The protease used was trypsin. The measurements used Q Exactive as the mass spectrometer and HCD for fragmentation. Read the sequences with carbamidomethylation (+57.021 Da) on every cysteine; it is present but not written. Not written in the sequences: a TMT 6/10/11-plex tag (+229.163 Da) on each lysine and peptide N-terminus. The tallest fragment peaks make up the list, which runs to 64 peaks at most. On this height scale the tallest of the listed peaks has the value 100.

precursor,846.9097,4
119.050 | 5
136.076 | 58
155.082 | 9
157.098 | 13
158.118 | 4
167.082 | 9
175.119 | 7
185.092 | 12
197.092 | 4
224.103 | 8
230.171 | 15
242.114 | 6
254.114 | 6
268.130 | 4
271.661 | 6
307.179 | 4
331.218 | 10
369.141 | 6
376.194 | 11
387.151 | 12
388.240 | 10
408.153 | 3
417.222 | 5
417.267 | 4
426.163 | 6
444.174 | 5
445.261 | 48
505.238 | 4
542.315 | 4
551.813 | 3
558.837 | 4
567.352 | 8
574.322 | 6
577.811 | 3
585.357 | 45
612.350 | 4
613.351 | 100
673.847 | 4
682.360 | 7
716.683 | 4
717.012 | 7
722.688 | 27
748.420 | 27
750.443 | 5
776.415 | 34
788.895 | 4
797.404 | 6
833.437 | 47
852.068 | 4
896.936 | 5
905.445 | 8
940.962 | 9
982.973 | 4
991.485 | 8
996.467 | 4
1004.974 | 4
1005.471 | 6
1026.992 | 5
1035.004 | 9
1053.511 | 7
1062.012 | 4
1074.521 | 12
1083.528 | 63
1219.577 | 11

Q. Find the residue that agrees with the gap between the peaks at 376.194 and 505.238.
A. The gap is 129.044, which matches glutamate (E), residue mass 129.043.

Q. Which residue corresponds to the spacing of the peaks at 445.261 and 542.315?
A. Delta = 97.054; match: proline (P) (residue mass 97.053).

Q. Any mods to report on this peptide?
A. No, none.

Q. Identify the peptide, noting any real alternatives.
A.
- TGGPAYGPSSDPSTASETESEKREESNR	high, 99%

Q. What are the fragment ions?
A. 175.119 [y1] | 376.194 [y3] | 505.238 [y4] | 574.322 [y7^2+] | 682.360 [y9^2+] | 797.404 [y11^2+] | 905.445 [y13^2+] | 940.962 [y14^2+] | 991.485 [y15^2+] | 1035.004 [y16^2+] | 1083.528 [y17^2+] | 722.688 [y17^3+] | 331.218 [b1] | 388.240 [b2] | 445.261 [b3] | 542.315 [b4] | 613.351 [b5] | 776.415 [b6] | 833.437 [b7] | 1219.577 [b11] | 673.847 [y9-17^2+] | 788.895 [y11-17^2+] | 896.936 [y13-17^2+] | 982.973 [y15-17^2+] | 1074.521 [y17-18^2+] | 417.267 [a3] | 585.357 [a5] | 748.420 [a6] | 155.082 [GP internal] | 157.098 [PS-28 internal] | 167.082 [PS-18 internal] | 185.092 [PS internal] | 224.103 [GPS-18 internal] | 242.114 [GPS internal] | 387.151 [PSSD internal] | 136.076 [Imm-Y] | 230.171 [tag ion]